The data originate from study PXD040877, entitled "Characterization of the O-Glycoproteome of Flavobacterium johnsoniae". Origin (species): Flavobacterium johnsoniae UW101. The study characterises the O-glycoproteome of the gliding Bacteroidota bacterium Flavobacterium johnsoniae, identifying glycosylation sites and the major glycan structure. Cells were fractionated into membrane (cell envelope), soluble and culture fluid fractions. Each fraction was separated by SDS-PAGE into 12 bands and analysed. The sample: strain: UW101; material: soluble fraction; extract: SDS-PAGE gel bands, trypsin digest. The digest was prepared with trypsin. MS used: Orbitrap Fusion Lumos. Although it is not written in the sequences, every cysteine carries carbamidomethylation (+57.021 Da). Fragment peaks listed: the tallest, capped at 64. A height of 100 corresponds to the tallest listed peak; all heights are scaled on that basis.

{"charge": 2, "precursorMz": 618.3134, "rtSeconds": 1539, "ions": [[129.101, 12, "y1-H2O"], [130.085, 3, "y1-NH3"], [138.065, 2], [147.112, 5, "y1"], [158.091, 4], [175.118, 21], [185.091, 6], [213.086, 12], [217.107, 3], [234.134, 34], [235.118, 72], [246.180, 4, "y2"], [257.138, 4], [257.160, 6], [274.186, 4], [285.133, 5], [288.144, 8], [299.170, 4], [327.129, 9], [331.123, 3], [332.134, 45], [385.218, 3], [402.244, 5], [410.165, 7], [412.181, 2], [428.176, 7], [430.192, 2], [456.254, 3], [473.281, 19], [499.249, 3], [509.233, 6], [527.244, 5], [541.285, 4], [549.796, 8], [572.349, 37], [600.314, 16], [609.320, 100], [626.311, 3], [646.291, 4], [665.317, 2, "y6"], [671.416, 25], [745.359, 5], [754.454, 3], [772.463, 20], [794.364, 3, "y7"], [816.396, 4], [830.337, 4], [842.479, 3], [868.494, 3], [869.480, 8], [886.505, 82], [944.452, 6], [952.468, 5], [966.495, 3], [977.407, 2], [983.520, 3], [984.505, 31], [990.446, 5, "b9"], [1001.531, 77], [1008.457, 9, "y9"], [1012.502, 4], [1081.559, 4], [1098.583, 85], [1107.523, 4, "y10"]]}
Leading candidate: KVDVEGW[+3.9949]GDVK - 35%